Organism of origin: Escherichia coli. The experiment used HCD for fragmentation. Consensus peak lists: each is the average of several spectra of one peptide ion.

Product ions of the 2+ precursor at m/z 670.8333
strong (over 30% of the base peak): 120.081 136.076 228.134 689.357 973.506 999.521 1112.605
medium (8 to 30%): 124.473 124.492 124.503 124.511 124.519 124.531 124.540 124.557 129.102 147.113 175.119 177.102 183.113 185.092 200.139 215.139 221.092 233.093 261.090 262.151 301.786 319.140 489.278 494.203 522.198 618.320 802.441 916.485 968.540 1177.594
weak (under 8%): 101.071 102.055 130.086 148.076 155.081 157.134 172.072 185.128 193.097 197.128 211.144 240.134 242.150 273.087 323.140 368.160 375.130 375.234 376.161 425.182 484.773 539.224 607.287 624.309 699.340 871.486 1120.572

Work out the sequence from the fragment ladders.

Taking the precursor at m/z 670.8333 with its charge of 2+, we get a neutral mass of 1339.652 Da.

y series, C-terminal residue first, counted from water plus a proton (19.018):
y1 175.119: +156.101 = R
y2 262.151: +87.032 = S
y3 375.234: +113.083 = L/I
y4 489.278: +114.044 = N
y5 618.320: +129.042 = E
y6 689.357: +71.037 = A
y7 802.441: +113.084 = L/I
y8 916.485: +114.044 = N
y9 973.506: +57.021 = G
y10 1120.572: +147.066 = F
y11 1177.594: +57.022 = G
Between the last y ion and the whole peptide (MH+): 163.07 = Y

b ladder (N-terminus first), start = proton (1.007):
b2 221.092: +220.085 = a gap that could be G + Y
b3 368.160: +147.068 = F
b4 425.182: +57.022 = G
b5 539.224: +114.042 = N

Calculated mass 1339.652 Da; matched peptide YGFGNIAENISR. These steps cannot tell L from I.

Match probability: 0.99
Interpreted peaks: 102.055 (immonium E); 120.081 (immonium F); 136.076 (immonium Y); 157.134 (internal IA-CO); 172.072 (internal GN); 175.119 (y1); 185.128 (internal IA); 193.097 (a2); 200.139 (internal NI-CO); 221.092 (b2); 228.134 (internal NI); 262.151 (y2); 319.140 (internal FGN); 368.160 (b3); 375.234 (y3); 376.161 (internal GFGN); 425.182 (b4); 489.278 (y4); 522.198 (b5-NH3); 539.224 (b5); 618.320 (y5); 689.357 (y6); 802.441 (y7); 916.485 (y8); 973.506 (y9); 1120.572 (y10); 1177.594 (y11)